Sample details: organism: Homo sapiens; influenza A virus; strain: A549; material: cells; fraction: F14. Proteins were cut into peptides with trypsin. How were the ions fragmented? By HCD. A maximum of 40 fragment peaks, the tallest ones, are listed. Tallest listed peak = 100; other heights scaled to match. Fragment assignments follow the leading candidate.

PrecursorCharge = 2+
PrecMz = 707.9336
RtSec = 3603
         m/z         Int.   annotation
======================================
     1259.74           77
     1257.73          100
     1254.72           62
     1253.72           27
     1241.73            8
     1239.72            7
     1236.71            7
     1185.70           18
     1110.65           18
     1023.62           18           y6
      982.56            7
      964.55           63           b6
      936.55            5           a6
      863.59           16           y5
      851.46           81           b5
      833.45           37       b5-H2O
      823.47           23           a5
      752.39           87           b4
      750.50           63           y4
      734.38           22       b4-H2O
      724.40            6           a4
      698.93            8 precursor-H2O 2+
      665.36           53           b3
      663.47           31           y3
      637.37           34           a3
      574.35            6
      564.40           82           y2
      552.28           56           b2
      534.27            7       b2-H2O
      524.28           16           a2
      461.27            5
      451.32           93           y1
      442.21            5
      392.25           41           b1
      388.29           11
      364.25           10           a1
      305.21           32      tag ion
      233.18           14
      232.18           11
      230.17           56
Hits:
1. (+304.21)-SC(+57.02)ISVLK(+304.21) - likely, 80%
2. (+304.21)-SC(+57.02)ISVIK(+304.21) - unlikely, 20%
The I/L forms fit the peaks equally well.